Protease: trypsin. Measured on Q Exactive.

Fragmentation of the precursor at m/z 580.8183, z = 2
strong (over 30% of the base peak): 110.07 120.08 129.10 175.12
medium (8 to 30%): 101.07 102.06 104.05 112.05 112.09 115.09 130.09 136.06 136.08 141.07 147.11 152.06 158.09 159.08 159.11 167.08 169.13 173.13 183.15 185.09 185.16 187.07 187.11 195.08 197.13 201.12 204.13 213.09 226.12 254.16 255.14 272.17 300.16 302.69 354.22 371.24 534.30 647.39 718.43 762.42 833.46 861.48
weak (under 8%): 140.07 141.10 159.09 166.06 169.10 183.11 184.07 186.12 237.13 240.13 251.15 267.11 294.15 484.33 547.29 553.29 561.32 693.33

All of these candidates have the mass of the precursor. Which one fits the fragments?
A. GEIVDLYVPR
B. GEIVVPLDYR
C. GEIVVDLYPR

A, GEIVDLYVPR.

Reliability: almost certain
Labelled peaks: E immonium at 102.06, R-17 immonium at 112.09, Y immonium at 136.08, y1-17 at 158.09, a2 at 159.08, y1 at 175.12, b2 at 187.07, y2-18 at 254.16, y2-17 at 255.14, y2 at 272.17, b3 at 300.16, y3-17 at 354.22, y3 at 371.24, y4 at 534.30, y5 at 647.39, y6 at 762.42, y7 at 861.48